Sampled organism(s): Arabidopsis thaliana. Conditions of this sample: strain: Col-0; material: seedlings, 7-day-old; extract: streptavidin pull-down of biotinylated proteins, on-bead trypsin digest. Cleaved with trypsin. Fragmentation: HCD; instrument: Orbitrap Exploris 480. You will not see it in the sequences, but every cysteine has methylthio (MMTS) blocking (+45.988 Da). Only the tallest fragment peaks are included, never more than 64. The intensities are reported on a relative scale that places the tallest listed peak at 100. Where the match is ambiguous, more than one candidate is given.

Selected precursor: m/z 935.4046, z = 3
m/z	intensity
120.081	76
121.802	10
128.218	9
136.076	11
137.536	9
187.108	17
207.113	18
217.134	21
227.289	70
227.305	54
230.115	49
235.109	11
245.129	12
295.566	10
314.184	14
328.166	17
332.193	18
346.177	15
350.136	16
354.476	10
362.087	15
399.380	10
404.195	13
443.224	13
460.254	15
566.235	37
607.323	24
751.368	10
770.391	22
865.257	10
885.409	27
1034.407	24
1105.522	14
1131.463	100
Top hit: VSPFTAGSQTFSFDSNPCDYFQQGK
Confidence in the match: 90%
Modifications: only the fixed ones
Explained intensity: 75%
Bond coverage: 8 of 24
Precursor neutral mass: 2803.192 Da
Residues whose order the peaks leave open: V1-S2, P3-N16, Q23-K25
Ion assignments:
y3: 332.19
y4: 460.25
y5: 607.32
y6: 770.39
y7: 885.41
y8: 1034.41
y9: 1131.46
y9²⁺: 566.24
b2: 187.11
y3-H2O: 314.18
y4-NH3: 443.22
b11-H2O: 1105.52
internal-FS-CO: 207.11
internal-PF-CO: 217.13
internal-QT: 230.12
internal-FS: 235.11
internal-PF: 245.13
internal-PFT-H2O: 328.17
internal-PFT: 346.18
internal-SFD: 350.14
internal-PCD: 362.09
internal-FQQ: 404.20
imm. F: 120.08
imm. Y: 136.08